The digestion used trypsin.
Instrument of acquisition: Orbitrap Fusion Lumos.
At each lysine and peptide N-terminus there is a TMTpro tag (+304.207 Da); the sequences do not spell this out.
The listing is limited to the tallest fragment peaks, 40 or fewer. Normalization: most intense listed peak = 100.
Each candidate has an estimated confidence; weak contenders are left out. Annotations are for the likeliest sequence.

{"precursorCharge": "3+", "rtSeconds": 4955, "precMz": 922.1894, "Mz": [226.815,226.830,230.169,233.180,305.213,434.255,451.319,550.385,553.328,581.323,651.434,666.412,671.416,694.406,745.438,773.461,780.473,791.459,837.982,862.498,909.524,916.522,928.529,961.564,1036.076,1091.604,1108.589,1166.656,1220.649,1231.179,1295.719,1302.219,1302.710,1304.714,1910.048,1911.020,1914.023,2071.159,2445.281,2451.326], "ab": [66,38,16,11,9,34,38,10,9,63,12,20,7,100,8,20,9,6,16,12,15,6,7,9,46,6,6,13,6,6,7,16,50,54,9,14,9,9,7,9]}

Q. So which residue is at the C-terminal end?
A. K, that is, lysine.

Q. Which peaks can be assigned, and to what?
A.
y1: 451.319
y2: 550.385
y3: 651.434
y4: 780.473
y5: 909.524
y6^2: 671.416
y8^2: 773.461
y9^2: 837.982
y13: 2071.159
y13^2: 1036.076
b1: 434.255
b2: 581.323
b3: 694.406
b4: 791.459
b5: 862.498
b6: 961.564
b11^2: 928.529
a2: 553.328
a3: 666.412
precursor-NH3^3: 916.522
cleaved tag: 305.213

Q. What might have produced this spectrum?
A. EFIPAVEEGFKEQ(+0.98)TVK - 99%